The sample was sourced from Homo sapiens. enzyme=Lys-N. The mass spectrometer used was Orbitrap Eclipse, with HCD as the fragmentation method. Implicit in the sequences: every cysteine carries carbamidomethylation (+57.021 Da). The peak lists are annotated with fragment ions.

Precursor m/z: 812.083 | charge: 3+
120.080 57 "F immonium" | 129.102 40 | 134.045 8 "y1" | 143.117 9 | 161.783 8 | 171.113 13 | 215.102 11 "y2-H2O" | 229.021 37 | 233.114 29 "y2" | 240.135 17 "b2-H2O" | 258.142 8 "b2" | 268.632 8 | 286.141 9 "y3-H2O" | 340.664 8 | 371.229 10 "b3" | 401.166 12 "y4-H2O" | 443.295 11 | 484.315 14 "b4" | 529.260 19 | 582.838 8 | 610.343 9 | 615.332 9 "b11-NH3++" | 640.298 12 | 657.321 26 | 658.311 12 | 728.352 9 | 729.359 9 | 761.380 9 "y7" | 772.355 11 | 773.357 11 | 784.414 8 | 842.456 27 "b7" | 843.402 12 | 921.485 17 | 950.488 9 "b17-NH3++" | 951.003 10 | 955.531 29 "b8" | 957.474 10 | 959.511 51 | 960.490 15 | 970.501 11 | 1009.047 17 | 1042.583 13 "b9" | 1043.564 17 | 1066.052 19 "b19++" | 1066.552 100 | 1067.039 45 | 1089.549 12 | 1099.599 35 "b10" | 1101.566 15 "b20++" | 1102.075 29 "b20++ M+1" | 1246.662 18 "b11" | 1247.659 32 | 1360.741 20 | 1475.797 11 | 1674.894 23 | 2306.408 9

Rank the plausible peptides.
KELLQTELSGFLDAQKDVDAVD, probability 99%

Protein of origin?
Protein S100-A1 (S100A1, P23297), residues 35 to 56.